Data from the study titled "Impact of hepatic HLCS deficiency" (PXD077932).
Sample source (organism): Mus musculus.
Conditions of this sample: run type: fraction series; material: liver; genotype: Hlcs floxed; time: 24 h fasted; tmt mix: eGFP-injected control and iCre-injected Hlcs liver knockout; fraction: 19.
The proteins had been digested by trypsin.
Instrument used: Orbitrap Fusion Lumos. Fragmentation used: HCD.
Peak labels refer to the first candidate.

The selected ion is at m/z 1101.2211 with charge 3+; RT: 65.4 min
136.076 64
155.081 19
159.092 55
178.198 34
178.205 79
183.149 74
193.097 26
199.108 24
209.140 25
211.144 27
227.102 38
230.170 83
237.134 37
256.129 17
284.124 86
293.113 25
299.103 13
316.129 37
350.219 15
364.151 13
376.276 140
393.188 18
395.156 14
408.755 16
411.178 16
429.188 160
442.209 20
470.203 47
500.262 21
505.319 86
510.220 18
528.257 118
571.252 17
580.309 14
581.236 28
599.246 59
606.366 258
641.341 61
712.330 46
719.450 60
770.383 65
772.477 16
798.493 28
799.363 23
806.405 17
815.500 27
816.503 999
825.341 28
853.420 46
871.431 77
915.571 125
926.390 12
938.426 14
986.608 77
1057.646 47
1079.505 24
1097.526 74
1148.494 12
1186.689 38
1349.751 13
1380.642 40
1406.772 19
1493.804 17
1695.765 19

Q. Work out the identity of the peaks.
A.
  376.276 y1
  505.319 y2
  606.366 y3
  719.450 y4
  816.503 y5
  408.755 y5++
  915.571 y6
  986.608 y7
  1057.646 y8
  1186.689 y9
  1349.751 y10
  1406.772 y11
  1493.804 y12
  429.188 b3
  528.257 b4
  641.341 b5
  770.383 b6
  871.431 b7
  1097.526 b9
  1380.642 b12
  1695.765 b14
  798.493 y5-H2O
  411.178 b3-H2O
  853.420 b7-H2O
  500.262 a4
  155.081 PG internal
  183.149 PI-CO internal
  199.108 TP internal
  209.140 HV-CO internal
  211.144 PI internal
  227.102 PE internal
  237.134 HV internal
  284.124 EPG internal
  293.113 YE internal
  316.129 EW internal
  350.219 HVI internal
  364.151 YEA internal
  470.203 PGEW internal
  510.220 PEPGE internal
  599.246 PGEWE internal
  712.330 PGEWEL internal
  136.076 Y immonium
  159.092 W immonium
  230.170 whole tag

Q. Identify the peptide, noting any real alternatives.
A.
- YQHVIETPEPGEWELSGYEAAVPITEK(tmt) | 99%